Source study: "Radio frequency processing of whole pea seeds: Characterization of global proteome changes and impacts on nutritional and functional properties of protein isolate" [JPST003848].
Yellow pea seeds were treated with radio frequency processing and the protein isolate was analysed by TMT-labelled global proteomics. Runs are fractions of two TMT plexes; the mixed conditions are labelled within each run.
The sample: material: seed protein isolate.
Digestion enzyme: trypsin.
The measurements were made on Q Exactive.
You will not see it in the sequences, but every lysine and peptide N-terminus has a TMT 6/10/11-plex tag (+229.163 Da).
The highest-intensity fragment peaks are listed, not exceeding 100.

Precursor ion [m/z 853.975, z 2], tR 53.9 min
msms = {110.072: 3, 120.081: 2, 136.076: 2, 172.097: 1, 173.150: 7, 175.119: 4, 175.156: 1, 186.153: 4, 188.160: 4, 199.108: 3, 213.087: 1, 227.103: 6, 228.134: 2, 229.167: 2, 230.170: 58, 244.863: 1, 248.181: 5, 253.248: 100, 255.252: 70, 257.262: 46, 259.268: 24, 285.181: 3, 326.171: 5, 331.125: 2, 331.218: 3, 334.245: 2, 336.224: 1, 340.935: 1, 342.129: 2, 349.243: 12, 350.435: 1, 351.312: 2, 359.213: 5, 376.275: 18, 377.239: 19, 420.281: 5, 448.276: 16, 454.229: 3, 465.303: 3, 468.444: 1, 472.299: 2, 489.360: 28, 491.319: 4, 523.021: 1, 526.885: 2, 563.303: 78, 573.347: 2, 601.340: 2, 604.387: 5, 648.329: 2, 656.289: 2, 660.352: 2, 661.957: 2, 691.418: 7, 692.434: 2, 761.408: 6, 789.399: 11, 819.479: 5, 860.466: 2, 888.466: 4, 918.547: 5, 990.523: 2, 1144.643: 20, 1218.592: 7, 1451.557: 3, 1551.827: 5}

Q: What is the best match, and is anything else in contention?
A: FADPEVQSDLK
P(correct): 0.99
Could also be: -

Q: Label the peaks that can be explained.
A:
563.303,b3
230.170,whole tag
489.360,y2
1144.643,y8
377.239,b1
376.275,y1
448.276,b2
349.243,a1
789.399,b5
1218.592,b9
691.418,y4
761.408,a5
604.387,y3
918.547,y6
420.281,a2
819.479,y5
326.171,internal PEV
888.466,b6
454.229,internal PEVQ
120.081,imm F
860.466,a6
656.289,internal PEVQSD
342.129,internal DPE
331.125,internal QSD
660.352,b4

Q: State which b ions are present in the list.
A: b1, b2, b3, b4, b5, b6 and b9.

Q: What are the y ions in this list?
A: y1, y2, y3, y4, y5, y6 and y8.